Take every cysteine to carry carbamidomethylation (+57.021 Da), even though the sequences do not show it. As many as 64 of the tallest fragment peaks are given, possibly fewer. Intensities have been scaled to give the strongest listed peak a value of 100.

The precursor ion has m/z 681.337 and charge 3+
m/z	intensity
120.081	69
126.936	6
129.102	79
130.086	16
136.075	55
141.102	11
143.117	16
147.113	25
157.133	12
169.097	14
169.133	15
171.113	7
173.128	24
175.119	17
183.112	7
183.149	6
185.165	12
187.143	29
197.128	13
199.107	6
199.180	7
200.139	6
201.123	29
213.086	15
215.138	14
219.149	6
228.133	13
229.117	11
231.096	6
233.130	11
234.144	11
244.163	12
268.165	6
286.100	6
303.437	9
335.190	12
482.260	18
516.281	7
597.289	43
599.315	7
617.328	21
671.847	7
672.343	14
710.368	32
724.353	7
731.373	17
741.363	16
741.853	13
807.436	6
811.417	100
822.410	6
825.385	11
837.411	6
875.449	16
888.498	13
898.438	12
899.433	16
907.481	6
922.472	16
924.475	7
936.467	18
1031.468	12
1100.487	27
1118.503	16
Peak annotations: 147.113 (y1+ +K) | 234.144 (y2+ +S) | 335.190 (y3+ +T) | 482.260 (y4+ +F) | 597.289 (y5+ +D) | 710.368 (y6+ +I) | 811.417 (y7+ +T) | 169.097 (b2+ +AP) | 268.165 (b3+ +V) | 516.281 (b5+ +TF) | 617.328 (b6+ +T) | 1031.468 (b10+) | 1118.503 (b11+ +S) | 129.102 (y1-H2O+) | 130.086 (y1-NH3+) | 907.481 (y8-NH3+) | 599.315 (b6-H2O+) | 898.438 (b9-H2O+) | 1100.487 (b11-H2O+) | 141.102 (a2+) | 169.133 (int. PV-CO) | 171.113 (int. TP-CO) | 173.128 (int. VT-CO) | 183.112 (int. VT-H2O) | 187.143 (int. IT-CO) | 197.128 (int. PV) | 199.107 (int. TP) | 201.123 (int. VT) | 213.086 (int. PD) | 215.138 (int. IT) | 229.117 (int. ID) | 120.081 (imm(F))
Top candidate: APVTFTPDSDSITIDFTSK, firm, 99%
Modifications: none | Elemental formula: C91H140N20O33 | Intensity explained: 65% | Backbone bonds with an ion: 13 of 18 | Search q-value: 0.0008

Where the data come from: Proteins were cut into peptides with trypsin. The experiment used HCD for fragmentation.